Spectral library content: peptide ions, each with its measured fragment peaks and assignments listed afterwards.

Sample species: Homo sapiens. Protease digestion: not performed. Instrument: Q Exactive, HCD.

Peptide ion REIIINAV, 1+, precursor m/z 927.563
65.084 16
65.088 92
77.438 15
81.944 14
86.097 19 Imm-L/I
97.067 18
97.073 32
101.166 21
101.171 25
103.025 28
103.056 411
103.064 695
103.097 27
103.168 128
103.176 215
129.103 16
133.551 15
156.043 14
157.108 18
197.874 13
201.262 14
231.886 122
232.011 18
269.125 19
286.149 30 b2
382.210 32
399.237 19 b3
416.255 22 y4
439.101 29
453.273 15
457.109 58
493.320 18
493.827 20
495.292 78 b4-NH3
512.318 27 b4
580.385 18
608.375 67 b5-NH3
625.409 31 b5
642.433 68
722.417 30 b6-NH3
739.446 90 b6
782.475 31
793.463 33 b7-NH3
810.479 61 b7
811.471 32
828.491 435
868.534 22
893.516 29
909.552 36 precursor-H2O
910.351 32
910.535 999 precursor-NH3
951.329 16
Certainty: very strong

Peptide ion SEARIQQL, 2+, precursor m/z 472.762
65.752 19
65.756 21
70.066 47
72.081 112
76.152 15
81.034 19
84.045 232 Imm-E-H2O
84.081 63
86.097 999 Imm-L/I
90.055 50
97.072 15
101.071 278 Imm-Q
102.055 232 Imm-E
126.055 59
129.102 292
132.102 329 y1
154.050 109
159.076 16
171.076 116
173.092 45 internal EA-CO
189.087 691 a2
197.129 73
198.124 16
201.087 260 internal EA
201.105 16
201.123 55
215.138 105
216.134 119
217.082 519 b2
225.124 14
228.146 15 internal AR
240.097 43
242.150 274 y2-H2O
243.133 321 y2-NH3
259.083 19
260.160 109 y2
260.196 45
272.165 19
287.669 48
293.668 15
307.670 13
322.685 16
329.187 43
334.180 16 b6-H2O++
343.184 96 b6++
351.699 86
353.181 13
354.166 48
370.208 67 y3-H2O
375.130 141
393.140 13
398.209 20 b7-H2O++
398.702 47 b7-NH3++
407.216 54 b7++
412.088 18
416.748 81
430.101 23
434.217 57
437.087 60
441.247 48
444.220 153 b4
452.259 23
455.096 324
464.281 22
469.289 80 internal ARIQ
486.259 22
486.315 54
527.294 15
529.310 54 a5
543.329 88
557.304 130 b5
569.351 22
570.287 16
571.356 26
580.320 46
596.315 87
597.346 129
598.342 19
599.352 153
614.325 187
640.371 43 y5-NH3
644.366 63
657.377 89
668.362 23
685.361 576 b6
686.374 268
694.388 101
699.417 79
701.387 99
711.413 420 y6-NH3
727.409 241
728.439 408 y6
785.423 55 a7
796.385 23
812.420 25
813.419 235 b7
822.443 22
830.417 17
840.462 21 y7-NH3
856.453 57
Certainty: strong